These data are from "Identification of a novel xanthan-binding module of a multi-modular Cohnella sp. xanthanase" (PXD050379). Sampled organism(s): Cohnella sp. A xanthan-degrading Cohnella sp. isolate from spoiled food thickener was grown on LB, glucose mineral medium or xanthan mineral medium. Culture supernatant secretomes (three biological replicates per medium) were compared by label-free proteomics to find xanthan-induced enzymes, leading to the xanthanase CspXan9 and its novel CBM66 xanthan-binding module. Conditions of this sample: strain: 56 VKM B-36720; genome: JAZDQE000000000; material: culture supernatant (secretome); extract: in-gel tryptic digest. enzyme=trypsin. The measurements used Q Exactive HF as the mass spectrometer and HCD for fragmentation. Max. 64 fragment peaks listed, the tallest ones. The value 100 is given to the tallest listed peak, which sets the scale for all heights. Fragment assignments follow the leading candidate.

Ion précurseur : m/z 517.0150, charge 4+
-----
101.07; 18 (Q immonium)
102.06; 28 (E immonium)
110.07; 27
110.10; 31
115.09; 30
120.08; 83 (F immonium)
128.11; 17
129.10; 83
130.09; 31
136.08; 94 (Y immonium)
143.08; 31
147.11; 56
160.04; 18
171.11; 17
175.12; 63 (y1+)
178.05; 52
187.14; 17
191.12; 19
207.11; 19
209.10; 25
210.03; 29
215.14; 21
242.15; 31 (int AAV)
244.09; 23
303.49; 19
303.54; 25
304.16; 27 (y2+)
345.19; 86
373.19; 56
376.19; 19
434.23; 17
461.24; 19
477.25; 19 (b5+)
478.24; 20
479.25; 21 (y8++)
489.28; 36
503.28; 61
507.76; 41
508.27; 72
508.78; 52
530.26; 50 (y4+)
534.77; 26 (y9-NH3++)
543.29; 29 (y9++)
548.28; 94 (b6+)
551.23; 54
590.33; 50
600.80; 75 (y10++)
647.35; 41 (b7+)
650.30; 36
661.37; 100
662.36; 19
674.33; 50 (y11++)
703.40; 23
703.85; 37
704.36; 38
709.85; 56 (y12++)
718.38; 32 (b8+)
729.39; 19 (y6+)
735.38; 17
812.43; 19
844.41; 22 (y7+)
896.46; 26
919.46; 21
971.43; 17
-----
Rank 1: KYGGAAVAFDQIDKAPEER
ID confidence: almost certain, 99%
Elemental formula: C91H141N25O30 | Precursor mass error: +1.6 ppm | Bonds covered: 12 of 18 | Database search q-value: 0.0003 | Protein match: Elongation factor Tu (tuf, A0ABT6T976)